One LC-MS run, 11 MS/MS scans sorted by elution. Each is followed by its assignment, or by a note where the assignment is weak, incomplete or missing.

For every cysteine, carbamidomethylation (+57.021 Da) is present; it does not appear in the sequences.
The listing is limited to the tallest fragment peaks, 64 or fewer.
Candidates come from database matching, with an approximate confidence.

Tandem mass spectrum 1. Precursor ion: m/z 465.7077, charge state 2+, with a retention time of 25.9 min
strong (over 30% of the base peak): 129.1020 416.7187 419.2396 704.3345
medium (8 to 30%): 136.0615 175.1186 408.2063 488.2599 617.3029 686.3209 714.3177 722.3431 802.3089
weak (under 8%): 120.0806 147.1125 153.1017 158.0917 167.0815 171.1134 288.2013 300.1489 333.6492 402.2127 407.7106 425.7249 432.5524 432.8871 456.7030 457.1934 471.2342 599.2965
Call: KSES[Phospho]PFR (0.90)
Matched intensity: 63%; Cleavages seen: 3 of 6; Organism: Homo sapiens
Explained peaks: 120.0806 = imm F | 158.0917 = y1-NH3 | 175.1186 = y1 | 402.2127 = y3-NH3 | 416.7187 = precursor-H3PO4++ | 419.2396 = y3 | 456.7030 = precursor-H2O++ | 457.1934 = precursor-NH3++ | 488.2599 = y4-H3PO4 | 617.3029 = y5-H3PO4 | 704.3345 = y6-H3PO4 | 802.3089 = y6

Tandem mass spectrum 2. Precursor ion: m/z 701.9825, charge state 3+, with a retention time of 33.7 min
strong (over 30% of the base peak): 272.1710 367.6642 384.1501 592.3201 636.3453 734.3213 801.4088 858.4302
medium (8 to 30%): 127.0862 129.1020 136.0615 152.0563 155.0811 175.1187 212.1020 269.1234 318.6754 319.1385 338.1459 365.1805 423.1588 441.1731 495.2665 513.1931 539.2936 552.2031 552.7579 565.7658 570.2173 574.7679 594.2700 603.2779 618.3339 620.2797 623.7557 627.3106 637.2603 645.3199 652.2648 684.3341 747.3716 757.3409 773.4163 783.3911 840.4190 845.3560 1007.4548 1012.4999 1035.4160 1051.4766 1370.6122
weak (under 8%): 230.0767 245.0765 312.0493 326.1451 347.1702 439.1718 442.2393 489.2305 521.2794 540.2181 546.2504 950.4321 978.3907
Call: KSSEGGVGVGPGGGDEPPTS[Phospho]PR (0.98)
Matched intensity: 70%; Cleavages seen: 14 of 21; Organism: Homo sapiens
Explained peaks: 127.0862 = internal GP-CO | 155.0811 = internal GP | 175.1187 = y1 | 212.1020 = internal GPG | 230.0767 = internal GGD | 245.0765 = internal DE | 269.1234 = internal GPGG | 272.1710 = y2 | 318.6754 = y6-H3PO4++ | 319.1385 = y5++ | 367.6642 = y6++ | 384.1501 = internal PGGGD | 439.1718 = y3 | 442.2393 = y4-H3PO4 | 489.2305 = b5 | 513.1931 = internal PGGGDE | 539.2936 = y5-H3PO4 | 540.2181 = y4 | 546.2504 = b6 | 574.7679 = y12-H3PO4++ | 603.2779 = y13-H3PO4++ | 623.7557 = y12++ | 627.3106 = b7-H2O | 636.3453 = y6-H3PO4 | 645.3199 = b7 | 652.2648 = y13++ | 684.3341 = b8-H2O | 734.3213 = y6 | 773.4163 = a9 | 783.3911 = b9-H2O | 801.4088 = b9 | 840.4190 = b10-H2O | 845.3560 = y7-H2O | 858.4302 = b10 | 978.3907 = y8 | 1012.4999 = b12 | 1035.4160 = y9 | 1051.4766 = y11-H3PO4 | 1370.6122 = b16

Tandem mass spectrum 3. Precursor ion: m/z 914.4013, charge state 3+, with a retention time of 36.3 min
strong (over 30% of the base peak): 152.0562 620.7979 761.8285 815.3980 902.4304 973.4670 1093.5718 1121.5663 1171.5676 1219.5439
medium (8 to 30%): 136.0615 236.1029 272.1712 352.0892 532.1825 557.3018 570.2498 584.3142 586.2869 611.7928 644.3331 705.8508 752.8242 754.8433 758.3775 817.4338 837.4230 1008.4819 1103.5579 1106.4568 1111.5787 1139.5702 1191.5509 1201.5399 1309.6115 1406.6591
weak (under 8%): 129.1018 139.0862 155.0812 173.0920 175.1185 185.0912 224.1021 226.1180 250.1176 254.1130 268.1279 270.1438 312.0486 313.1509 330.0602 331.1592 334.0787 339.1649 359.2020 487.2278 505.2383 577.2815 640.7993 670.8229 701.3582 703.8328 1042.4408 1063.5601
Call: ATASPRPS[Phospho]SGNIPSS[Phospho]PTASGGGSPTSPR (0.50); ATASPRPSS[Phospho]GNIPSS[Phospho]PTASGGGSPTSPR (0.40)
Organism: Homo sapiens
Explained peaks (first sequence): 155.0812 = b2-H2O | 173.0920 = b2 | 175.1185 = y1 | 185.0912 = internal SP | 226.1180 = b3-H2O | 270.1438 = internal PTA | 272.1712 = y2 | 313.1509 = b4-H2O | 331.1592 = b4 | 334.0787 = internal PS[Phospho]S-H2O | 352.0892 = internal PS[Phospho]S | 359.2020 = y3 | 557.3018 = y5 | 577.2815 = y13-H2O++ | 584.3142 = b6 | 586.2869 = y13++ | 620.7979 = y14-H3PO4++ | 644.3331 = y6 | 701.3582 = y7 | 752.8242 = y16-H2O++ | 758.3775 = y8 | 761.8285 = y16++ | 815.3980 = y9 | 837.4230 = b9-H3PO4 | 902.4304 = y10 | 973.4670 = y11 | 1008.4819 = b11-H3PO4 | 1106.4568 = b11 | 1121.5663 = b12-H3PO4 | 1171.5676 = y13 | 1191.5509 = a12 | 1201.5399 = b12-H2O | 1219.5439 = b12

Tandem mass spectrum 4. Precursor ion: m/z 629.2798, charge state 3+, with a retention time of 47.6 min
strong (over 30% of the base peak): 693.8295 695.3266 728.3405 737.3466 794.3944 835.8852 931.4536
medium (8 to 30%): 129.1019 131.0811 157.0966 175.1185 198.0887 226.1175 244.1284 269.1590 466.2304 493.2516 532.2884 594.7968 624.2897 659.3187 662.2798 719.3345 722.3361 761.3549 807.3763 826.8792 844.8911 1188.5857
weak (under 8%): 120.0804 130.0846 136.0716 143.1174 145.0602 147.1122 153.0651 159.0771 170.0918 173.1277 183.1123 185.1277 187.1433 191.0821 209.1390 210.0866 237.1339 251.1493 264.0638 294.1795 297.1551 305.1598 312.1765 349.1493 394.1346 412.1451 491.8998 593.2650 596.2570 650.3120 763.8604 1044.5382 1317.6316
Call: VGSASS[Phospho]EGSIHVAMGNFR (0.95)
Matched intensity: 66%; Cleavages seen: 11 of 17; Organism: Homo sapiens
Explained peaks: 120.0804 = imm F | 129.1019 = a2 | 131.0811 = internal SA-CO | 145.0602 = internal GS | 157.0966 = b2 | 159.0771 = internal SA | 175.1185 = y1 | 209.1390 = internal HV-CO | 226.1175 = b3-H2O | 237.1339 = internal HV | 244.1284 = b3 | 251.1493 = internal IH | 297.1551 = b4-H2O | 305.1598 = y2-NH3 | 466.2304 = y8++ | 493.2516 = y4 | 594.7968 = y11++ | 596.2570 = b12++ | 624.2897 = y5 | 650.3120 = y12-H2O++ | 659.3187 = y12++ | 693.8295 = y13-H3PO4++ | 695.3266 = y6 | 737.3466 = y14-H3PO4++ | 794.3944 = y7 | 807.3763 = b17-H3PO4++ | 844.8911 = y17-H3PO4++ | 931.4536 = y8 | 1044.5382 = y9 | 1188.5857 = y11 | 1317.6316 = y12

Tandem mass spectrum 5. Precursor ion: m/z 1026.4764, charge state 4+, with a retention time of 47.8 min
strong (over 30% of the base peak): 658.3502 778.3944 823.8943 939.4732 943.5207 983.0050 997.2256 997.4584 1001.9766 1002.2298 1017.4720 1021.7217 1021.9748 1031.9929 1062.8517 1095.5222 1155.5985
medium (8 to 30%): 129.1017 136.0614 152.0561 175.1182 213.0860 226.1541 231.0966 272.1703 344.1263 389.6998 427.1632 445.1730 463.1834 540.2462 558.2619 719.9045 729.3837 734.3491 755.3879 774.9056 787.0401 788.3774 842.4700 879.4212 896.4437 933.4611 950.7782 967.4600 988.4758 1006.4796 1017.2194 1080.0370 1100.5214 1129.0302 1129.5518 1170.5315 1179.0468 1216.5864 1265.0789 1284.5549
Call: ETMTIENPKLEDTAGDTGHSSLEAPRS[Phospho]PDTLAPVASER (0.90)
Matched intensity: 53%; Cleavages seen: 15 of 37; Organism: Homo sapiens
Explained peaks: 175.1182 = y1 | 213.0860 = b2-H2O | 226.1541 = internal PK | 231.0966 = b2 | 344.1263 = b3-H2O | 445.1730 = b4-H2O | 463.1834 = b4 | 558.2619 = b5-H2O | 658.3502 = y6 | 729.3837 = y7 | 774.9056 = y15-H3PO4++ | 788.3774 = y14++ | 823.8943 = y15++ | 842.4700 = y8 | 943.5207 = y9 | 983.0050 = y19-H3PO4++ | 988.4758 = y18++ | 1001.9766 = precursor-H3PO4++++ | 1002.2298 = precursor-H3PO4++++ iso1 | 1021.9748 = precursor-H2O++++ | 1031.9929 = y19++ | 1080.0370 = y21-H3PO4++ | 1095.5222 = y31+++ | 1100.5214 = y20++ | 1129.0302 = y21++ | 1155.5985 = y11 | 1216.5864 = y24-H3PO4++

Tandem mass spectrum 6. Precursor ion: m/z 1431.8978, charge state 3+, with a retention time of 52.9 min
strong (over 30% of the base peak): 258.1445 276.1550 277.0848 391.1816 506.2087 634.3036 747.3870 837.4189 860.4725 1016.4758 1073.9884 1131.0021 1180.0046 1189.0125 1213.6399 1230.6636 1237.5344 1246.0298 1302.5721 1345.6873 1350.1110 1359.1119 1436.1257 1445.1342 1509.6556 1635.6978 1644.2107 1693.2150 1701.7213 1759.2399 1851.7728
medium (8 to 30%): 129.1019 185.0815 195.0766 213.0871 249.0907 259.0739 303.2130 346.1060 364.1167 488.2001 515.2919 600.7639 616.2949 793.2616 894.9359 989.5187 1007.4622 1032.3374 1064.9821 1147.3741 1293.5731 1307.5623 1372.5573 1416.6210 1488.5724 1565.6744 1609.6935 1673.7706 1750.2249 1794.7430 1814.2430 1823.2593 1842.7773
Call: M[Oxidation]ESEGGADDS[Phospho]AEEGDLLDDDDNEDRGDDQLELIKDDEK (0.85)
Matched intensity: 49%; Cleavages seen: 17 of 37; Organism: Homo sapiens
Explained peaks: 129.1019 = y1-H2O | 213.0871 = b2-CH4SO | 249.0907 = a2 | 258.1445 = y2-H2O | 259.0739 = b2-H2O | 276.1550 = y2 | 277.0848 = b2 | 346.1060 = b3-H2O | 364.1167 = b3 | 391.1816 = y3 | 488.2001 = y4-H2O | 506.2087 = y4 | 616.2949 = y5-H2O | 634.3036 = y5 | 747.3870 = y6 | 793.2616 = b8 | 837.4189 = y14++ | 860.4725 = y7 | 894.9359 = y15++ | 989.5187 = y8 | 1007.4622 = y17-H2O++ | 1016.4758 = y17++ | 1064.9821 = y18-H2O++ | 1073.9884 = y18++ | 1180.0046 = y20-H2O++ | 1189.0125 = y20++ | 1213.6399 = y10-NH3 | 1230.6636 = y10 | 1237.5344 = y21-H2O++ | 1345.6873 = y11 | 1565.6744 = y27-H2O++

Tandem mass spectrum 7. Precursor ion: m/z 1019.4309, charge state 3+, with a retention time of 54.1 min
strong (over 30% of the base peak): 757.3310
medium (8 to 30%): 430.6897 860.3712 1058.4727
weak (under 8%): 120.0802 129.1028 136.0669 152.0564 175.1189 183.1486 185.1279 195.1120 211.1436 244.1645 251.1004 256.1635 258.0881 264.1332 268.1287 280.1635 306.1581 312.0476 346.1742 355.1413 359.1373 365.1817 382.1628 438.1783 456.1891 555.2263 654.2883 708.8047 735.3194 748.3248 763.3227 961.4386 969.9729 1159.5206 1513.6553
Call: YSLADQTSGDQS[Phospho]PLPPCTPTPPCAEMR (0.65); YSLADQTS[Phospho]GDQSPLPPCTPTPPCAEMR (0.15); YSLADQT[Phospho]SGDQSPLPPCTPTPPCAEMR (0.10)
Organism: Homo sapiens
Explained peaks (first sequence): 175.1189 = y1 | 183.1486 = internal PL-CO | 185.1279 = internal LA | 195.1120 = internal PP | 211.1436 = internal PL | 251.1004 = b2 | 258.0881 = internal PC | 306.1581 = y2 | 346.1742 = b3-H2O | 355.1413 = internal PPC | 359.1373 = internal PCT | 382.1628 = y6++ | 430.6897 = y7++ | 456.1891 = internal PPCT | 654.2883 = internal PPCTPT | 708.8047 = y12++ | 748.3248 = y13-H2O++ | 757.3310 = y13++ | 763.3227 = y6 | 860.3712 = y7 | 1058.4727 = y9 | 1159.5206 = y10 | 1513.6553 = y13

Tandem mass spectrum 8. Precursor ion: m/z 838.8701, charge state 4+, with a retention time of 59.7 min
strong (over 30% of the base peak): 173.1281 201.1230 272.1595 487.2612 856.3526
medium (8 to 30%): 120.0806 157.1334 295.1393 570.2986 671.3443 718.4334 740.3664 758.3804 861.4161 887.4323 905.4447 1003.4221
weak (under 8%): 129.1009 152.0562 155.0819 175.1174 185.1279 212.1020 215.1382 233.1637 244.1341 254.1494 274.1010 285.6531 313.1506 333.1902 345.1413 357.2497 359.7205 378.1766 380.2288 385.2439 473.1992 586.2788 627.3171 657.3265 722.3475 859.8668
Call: TVAISDAAQLPHDYCTT[Phospho]PGGTLFSTT[Phospho]PGGTR (0.45); TVAIS[Phospho]DAAQLPHDYCTTPGGTLFSTT[Phospho]PGGTR (0.20); TVAISDAAQLPHDYCT[Phospho]TPGGTLFSTT[Phospho]PGGTR (0.15); TVAISDAAQLPHDY[Phospho]CTTPGGTLFSTT[Phospho]PGGTR (0.05)
Organism: Homo sapiens
Explained peaks (first sequence): 120.0806 = imm F | 155.0819 = internal PG | 157.1334 = internal AI-CO | 173.1281 = a2 | 175.1174 = y1 | 185.1279 = internal AI | 201.1230 = b2 | 212.1020 = internal PGG | 215.1382 = internal TL | 244.1341 = y5++ | 254.1494 = b3-H2O | 272.1595 = b3 | 274.1010 = internal SDA | 285.6531 = y6-H3PO4++ | 313.1506 = internal PGGT | 333.1902 = y3 | 345.1413 = internal SDAA | 357.2497 = a4 | 385.2439 = b4 | 487.2612 = y5 | 570.2986 = y6-H3PO4 | 671.3443 = y7-H3PO4 | 758.3804 = y8-H3PO4 | 856.3526 = y8 | 905.4447 = y9-H3PO4 | 1003.4221 = y9

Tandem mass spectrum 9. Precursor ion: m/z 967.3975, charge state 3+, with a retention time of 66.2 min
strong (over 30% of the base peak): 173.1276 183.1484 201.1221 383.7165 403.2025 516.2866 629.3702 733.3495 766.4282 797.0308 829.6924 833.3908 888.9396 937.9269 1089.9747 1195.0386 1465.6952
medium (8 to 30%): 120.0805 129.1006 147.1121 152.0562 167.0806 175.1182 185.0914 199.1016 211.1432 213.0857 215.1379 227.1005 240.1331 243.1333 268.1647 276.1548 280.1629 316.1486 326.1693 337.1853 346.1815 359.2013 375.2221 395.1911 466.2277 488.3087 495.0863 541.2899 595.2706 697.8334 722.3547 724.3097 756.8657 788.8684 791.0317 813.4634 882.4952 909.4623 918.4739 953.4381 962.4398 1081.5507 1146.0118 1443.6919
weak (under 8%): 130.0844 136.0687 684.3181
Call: SLDPLGS[Phospho]EEEAEAS[Phospho]EDDSLHLLGGGGR (0.95)
Matched intensity: 49%; Cleavages seen: 9 of 26; Organism: Homo sapiens
Explained peaks: 173.1276 = a2 | 175.1182 = y1 | 183.1484 = internal PL-CO | 185.0914 = internal DP-CO | 201.1221 = b2 | 211.1432 = internal PL | 213.0857 = internal DP | 268.1647 = internal PLG | 316.1486 = b3 | 326.1693 = internal LDP | 346.1815 = y4 | 383.7165 = y8++ | 395.1911 = b4-H2O | 403.2025 = y5 | 516.2866 = y6 | 541.2899 = y11++ | 629.3702 = y7 | 697.8334 = y14-H3PO4++ | 733.3495 = y15-H3PO4++ | 766.4282 = y8 | 833.3908 = y17-H3PO4++ | 962.4398 = y19-H3PO4++ | 1465.6952 = y15-H3PO4

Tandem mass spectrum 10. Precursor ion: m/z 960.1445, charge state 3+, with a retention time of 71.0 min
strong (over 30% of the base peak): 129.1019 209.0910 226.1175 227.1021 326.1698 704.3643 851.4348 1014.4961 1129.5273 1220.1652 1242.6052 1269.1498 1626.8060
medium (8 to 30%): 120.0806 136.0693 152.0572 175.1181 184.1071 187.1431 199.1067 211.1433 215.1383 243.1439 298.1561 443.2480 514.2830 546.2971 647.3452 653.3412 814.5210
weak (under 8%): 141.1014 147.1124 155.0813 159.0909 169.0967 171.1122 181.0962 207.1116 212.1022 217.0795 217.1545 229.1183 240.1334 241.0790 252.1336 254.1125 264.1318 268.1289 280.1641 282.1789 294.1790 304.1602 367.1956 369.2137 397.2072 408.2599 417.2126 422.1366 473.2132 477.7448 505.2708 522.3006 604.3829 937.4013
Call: NKPLS[Phospho]PIKLT[Phospho]PTSVLDYFGTGSVQR (0.90)
Matched intensity: 52%; Cleavages seen: 10 of 24; Organism: Homo sapiens
Explained peaks: 120.0806 = imm F | 171.1122 = internal PT-CO | 175.1181 = y1 | 181.0962 = internal PT-H2O | 199.1067 = internal PT | 211.1433 = internal PL | 226.1175 = b2-NH3 | 229.1183 = internal LD | 243.1439 = b2 | 417.2126 = y8-H2O++ | 522.3006 = b5-H3PO4 | 546.2971 = y5 | 647.3452 = y6 | 704.3643 = y7 | 851.4348 = y8 | 1014.4961 = y9 | 1129.5273 = y10 | 1242.6052 = y11 | 1626.8060 = y15

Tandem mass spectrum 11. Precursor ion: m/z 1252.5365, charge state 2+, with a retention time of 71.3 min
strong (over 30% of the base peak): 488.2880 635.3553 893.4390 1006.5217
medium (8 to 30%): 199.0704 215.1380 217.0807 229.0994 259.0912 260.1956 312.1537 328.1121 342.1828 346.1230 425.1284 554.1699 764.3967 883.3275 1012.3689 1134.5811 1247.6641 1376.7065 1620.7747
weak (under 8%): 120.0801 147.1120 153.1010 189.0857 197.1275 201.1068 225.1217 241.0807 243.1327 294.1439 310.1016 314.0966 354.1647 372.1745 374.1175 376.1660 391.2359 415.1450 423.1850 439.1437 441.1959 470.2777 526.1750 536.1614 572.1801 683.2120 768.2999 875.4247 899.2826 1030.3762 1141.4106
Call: ELS[Phospho]EESEDEELQLEEFPMLK (0.55); ELSEES[Phospho]EDEELQLEEFPMLK (0.45)
Organism: Homo sapiens
Explained peaks (first sequence): 120.0801 = imm F | 147.1120 = y1 | 189.0857 = internal ES-CO | 199.0704 = internal ES-H2O | 201.1068 = internal PM-CO | 215.1380 = a2 | 217.0807 = internal ES | 225.1217 = b2-H2O | 229.0994 = internal PM | 241.0807 = internal EE-H2O | 243.1327 = b2 | 259.0912 = internal EE | 260.1956 = y2 | 312.1537 = b3-H3PO4 | 328.1121 = internal EES-H2O | 342.1828 = internal PML | 346.1230 = internal EES | 354.1647 = internal EEL-H2O | 372.1745 = internal EEL | 374.1175 = internal EDE | 376.1660 = internal FPM | 391.2359 = y3 | 441.1959 = b4-H3PO4 | 470.2777 = y4-H2O | 488.2880 = y4 | 635.3553 = y5 | 764.3967 = y6 | 893.4390 = y7 | 1006.5217 = y8 | 1030.3762 = b9-H3PO4 | 1134.5811 = y9 | 1247.6641 = y10 | 1376.7065 = y11 | 1620.7747 = y13

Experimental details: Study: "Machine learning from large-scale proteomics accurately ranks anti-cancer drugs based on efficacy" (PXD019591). Species of origin: Homo sapiens. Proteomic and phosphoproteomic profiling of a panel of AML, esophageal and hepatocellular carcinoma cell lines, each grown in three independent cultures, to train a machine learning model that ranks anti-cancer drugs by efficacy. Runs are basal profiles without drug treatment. Recorded for this sample: material: cancer cell line. The protein sample was treated with trypsin for digestion. Spectra from Q Exactive Plus.